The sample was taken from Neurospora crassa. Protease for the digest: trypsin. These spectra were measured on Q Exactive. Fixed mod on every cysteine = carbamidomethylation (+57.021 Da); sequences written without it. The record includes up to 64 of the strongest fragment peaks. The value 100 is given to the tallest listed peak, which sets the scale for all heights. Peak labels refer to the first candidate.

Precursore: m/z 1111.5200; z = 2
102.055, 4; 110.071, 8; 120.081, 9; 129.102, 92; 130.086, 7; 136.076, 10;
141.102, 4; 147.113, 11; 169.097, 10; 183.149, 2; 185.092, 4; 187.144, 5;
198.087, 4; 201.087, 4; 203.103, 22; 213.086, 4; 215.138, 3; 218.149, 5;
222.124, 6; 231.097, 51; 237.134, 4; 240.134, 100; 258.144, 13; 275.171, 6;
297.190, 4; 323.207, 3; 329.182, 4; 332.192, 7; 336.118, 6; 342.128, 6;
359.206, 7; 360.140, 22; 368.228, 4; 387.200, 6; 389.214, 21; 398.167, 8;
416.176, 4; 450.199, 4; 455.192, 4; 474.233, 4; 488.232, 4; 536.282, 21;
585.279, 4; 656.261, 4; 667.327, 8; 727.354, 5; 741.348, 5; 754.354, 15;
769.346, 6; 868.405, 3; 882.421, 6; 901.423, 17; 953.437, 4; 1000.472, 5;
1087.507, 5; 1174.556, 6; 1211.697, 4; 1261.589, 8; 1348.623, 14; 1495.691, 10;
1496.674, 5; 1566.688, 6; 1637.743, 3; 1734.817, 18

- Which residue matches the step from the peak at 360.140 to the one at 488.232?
  Delta = 128.092; match: lysine (K) (residue mass 128.095).

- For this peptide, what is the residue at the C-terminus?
  That is lysine (K).

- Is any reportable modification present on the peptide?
  None to report.

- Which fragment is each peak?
  y1+ 147.113 | y2+ 218.149 | y3+ 275.171 | y4+ 332.192 | y5+ 389.214 | y6+ 536.282 | y7+ 667.327 | y8+ 754.354 | y9+ 901.423 | y11+ 1087.507 | y12+ 1174.556 | y13+ 1261.589 | y14+ 1348.623 | y15+ 1495.691 | y17+ 1637.743 | y18+ 1734.817 | b2+ 231.097 | b3+ 360.140 | b4+ 488.232 | b5+ 585.279 | b7+ 727.354 | y1-H2O+ 129.102 | y1-NH3+ 130.086 | y3-NH3+ 258.144 | b2-H2O+ 213.086 | b3-H2O+ 342.128 | a2+ 203.103 | int. PA-CO 141.102 | int. PA 169.097 | int. PAA 240.134 | int. KPA 297.190 | int. KPAA 368.228 | int. PAAF 387.200 | int. PAAFS 474.233 | imm. E 102.055 | imm. F 120.081

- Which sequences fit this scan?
  TEEKPAAFSSSSVFSMFGGGAK (prob. 0.99)

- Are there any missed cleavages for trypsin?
  Zero.

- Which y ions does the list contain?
  y1, y2, y3, y4, y5, y6, y7, y8, y9, y11, y12, y13, y14, y15, y17 and y18.

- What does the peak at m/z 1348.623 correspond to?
  m/z 1348.623 = y14+; the last 14 residues (SSSSVFSMFGGGAK), charge 1+.

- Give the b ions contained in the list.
  b2, b3, b4, b5 and b7.